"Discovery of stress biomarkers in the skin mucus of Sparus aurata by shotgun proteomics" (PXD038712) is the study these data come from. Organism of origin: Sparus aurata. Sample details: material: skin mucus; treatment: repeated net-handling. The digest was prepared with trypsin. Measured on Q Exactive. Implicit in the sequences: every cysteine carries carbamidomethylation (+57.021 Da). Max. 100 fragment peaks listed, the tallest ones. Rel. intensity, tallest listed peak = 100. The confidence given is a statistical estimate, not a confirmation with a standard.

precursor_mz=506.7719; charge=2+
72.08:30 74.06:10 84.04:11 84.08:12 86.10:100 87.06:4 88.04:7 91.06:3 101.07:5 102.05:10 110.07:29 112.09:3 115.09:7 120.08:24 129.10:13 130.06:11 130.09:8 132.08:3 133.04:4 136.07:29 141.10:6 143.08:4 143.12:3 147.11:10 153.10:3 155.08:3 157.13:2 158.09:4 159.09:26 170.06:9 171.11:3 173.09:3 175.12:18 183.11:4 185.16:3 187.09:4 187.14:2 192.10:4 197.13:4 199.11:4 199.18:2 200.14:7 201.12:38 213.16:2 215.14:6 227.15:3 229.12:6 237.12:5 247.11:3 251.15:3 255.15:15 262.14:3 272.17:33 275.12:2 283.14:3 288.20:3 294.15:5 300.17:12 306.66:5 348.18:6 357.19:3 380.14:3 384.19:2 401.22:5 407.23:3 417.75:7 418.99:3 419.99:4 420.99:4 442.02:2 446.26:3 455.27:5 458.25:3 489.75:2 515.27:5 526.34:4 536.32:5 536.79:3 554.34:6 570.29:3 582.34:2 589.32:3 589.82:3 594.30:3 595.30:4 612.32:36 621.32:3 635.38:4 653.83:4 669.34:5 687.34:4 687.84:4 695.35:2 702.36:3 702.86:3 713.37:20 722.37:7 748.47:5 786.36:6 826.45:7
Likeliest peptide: WLTPGPWR
Match probability: 99%
Elemental formula: C50H69N13O10
Calculated monoisotopic mass: 1011.5290 Da
Precursor error: +0.2 ppm
Bonds covered: 6 of 7
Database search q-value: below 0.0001
Order not fixed by the main ion series: P6-W7
What each peak is: 74.06: Imm-T; 86.10: Imm-L/I; 112.09: Imm-R-NH3; 158.09: y1-NH3+; 159.09: Imm-W; 175.12: y1+; 272.17: a2+; 300.17: b2+; 306.66: y5++; 348.18: y6-H2O++; 357.19: y6++; 401.22: b3+; 458.25: y3+; 515.27: y4+; 595.30: y5-NH3+; 612.32: y5+; 695.35: y6-H2O+; 713.37: y6+; 826.45: y7+